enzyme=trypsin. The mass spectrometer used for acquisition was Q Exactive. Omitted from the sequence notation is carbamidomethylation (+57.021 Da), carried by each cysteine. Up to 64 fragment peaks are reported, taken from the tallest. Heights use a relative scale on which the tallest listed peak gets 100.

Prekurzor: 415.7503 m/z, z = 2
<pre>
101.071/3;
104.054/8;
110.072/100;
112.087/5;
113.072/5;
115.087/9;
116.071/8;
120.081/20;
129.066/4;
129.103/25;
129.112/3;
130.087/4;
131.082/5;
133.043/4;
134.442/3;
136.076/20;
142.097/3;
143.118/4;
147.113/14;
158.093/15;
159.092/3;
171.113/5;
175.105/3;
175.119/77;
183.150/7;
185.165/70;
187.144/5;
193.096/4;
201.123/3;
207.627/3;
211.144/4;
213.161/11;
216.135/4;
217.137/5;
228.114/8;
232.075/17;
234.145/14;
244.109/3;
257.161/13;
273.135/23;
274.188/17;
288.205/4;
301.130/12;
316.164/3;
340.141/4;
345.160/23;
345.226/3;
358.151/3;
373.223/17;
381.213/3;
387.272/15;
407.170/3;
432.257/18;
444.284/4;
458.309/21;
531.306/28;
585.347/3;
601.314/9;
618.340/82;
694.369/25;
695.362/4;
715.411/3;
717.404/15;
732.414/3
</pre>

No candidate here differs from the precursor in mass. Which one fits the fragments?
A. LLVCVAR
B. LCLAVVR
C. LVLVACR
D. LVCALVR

D: LVCALVR.

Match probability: 0.99
Identified fragments: 112.087 imm R-NH3, 129.112 imm R, 133.043 imm C(cam), 158.093 y_1-NH3, 175.119 y_1, 185.165 a_2, 213.161 b_2, 257.161 y_2-NH3, 274.188 y_2, 345.160 internal CAL, 387.272 y_3, 458.309 y_4, 601.314 y_5-NH3, 618.340 y_5, 717.404 y_6